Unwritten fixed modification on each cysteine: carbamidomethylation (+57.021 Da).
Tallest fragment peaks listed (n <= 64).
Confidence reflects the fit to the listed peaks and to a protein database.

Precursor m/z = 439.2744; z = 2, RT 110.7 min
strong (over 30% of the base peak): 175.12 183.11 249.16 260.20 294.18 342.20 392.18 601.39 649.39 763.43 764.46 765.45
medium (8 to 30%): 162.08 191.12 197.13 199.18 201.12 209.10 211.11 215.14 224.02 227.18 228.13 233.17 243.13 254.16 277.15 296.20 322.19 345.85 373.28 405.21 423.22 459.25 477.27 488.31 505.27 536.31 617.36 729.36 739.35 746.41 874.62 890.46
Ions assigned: 260.20 y2, 373.28 y3, 488.31 y4, 601.39 y5, 764.46 y6, 277.15 b2, 505.27 b4, 249.16 a2, 477.27 a4, 342.20 int(LDI), 392.18 int(YLD)
Likeliest peptide: IYLDILK, high, 99%
Modifications: none
Calculated mass: 876.5321 Da
Precursor error: +2.5 ppm
Intensity explained: 41%
Cleavages seen: 5 of 6

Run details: Species: Aquifex aeolicus. Conditions of this sample: strain: VF5; material: cells; medium: SME mineral medium with thiosulfate under H2/CO2; time: late exponential phase; extract: total protein extract (5% SDS), S-Trap digestion. Proteolytic enzyme: trypsin. The instrument was Q Exactive, and the fragmentation method was HCD.